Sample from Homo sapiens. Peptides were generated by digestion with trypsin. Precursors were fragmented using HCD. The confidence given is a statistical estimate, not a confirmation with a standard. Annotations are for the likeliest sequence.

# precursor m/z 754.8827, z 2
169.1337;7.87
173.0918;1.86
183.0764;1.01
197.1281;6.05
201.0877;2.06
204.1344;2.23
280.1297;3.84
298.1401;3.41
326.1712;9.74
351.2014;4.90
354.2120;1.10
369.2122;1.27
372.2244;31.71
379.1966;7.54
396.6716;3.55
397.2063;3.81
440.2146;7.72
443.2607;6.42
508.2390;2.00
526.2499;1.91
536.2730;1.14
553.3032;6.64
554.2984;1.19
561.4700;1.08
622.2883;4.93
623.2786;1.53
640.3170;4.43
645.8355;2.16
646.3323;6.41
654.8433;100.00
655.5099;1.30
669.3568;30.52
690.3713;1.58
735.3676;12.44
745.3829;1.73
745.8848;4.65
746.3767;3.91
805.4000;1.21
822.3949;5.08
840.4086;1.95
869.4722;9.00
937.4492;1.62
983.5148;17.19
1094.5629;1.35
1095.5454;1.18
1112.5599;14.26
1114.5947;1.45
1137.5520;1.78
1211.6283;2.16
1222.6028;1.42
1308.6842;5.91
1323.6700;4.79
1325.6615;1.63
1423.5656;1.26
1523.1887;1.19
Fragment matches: 204.1344 -> y2 +GK, 372.2244 -> y4 +PA, 443.2607 -> y5 +A, 669.3568 -> y7 +PE, 869.4722 -> y9 +IS, 983.5148 -> y10 +N, 1112.5599 -> y11 +E, 1211.6283 -> y12 +V, 1308.6842 -> y13 +P, 654.8433 -> y13(2+), 201.0877 -> b2 +Q[Deamidated]A, 298.1401 -> b3 +P, 397.2063 -> b4 +V, 526.2499 -> b5 +E, 840.4086 -> b8 +NIS, 1137.5520 -> b11 +PEA, 354.2120 -> y4-H2O, 554.2984 -> y6-H2O, 645.8355 -> y13-H2O(2+), 646.3323 -> y13-NH3(2+), 183.0764 -> b2-H2O, 280.1297 -> b3-H2O, 379.1966 -> b4-H2O, 508.2390 -> b5-H2O, 622.2883 -> b6-H2O, 735.3676 -> b7-H2O, 822.3949 -> b8-H2O, 173.0918 -> a2, 369.2122 -> a4, 745.8848 -> precursor-H2O(2+), 746.3767 -> precursor-NH3(2+), 169.1337 -> internal PV-CO, 197.1281 -> internal PV, 326.1712 -> internal PVE, 440.2146 -> internal PVEN
Proposed sequence: Q[Deamidated]APVENISPEAPAGK
Reliability: 0.99
Modified residues: deamidation on Q1; Molecular formula: C65H105N17O24; Matched intensity: 88%; Backbone bonds with an ion: 9 of 14; Protein match: Uncharacterized protein C19orf44 (C19orf44, Q9H6X5); Location: 178-192; Taxon: Homo sapiens; Stretches of unproven order: Q1-A2, I7-S8, P9-E10, P12-A13, G14-K15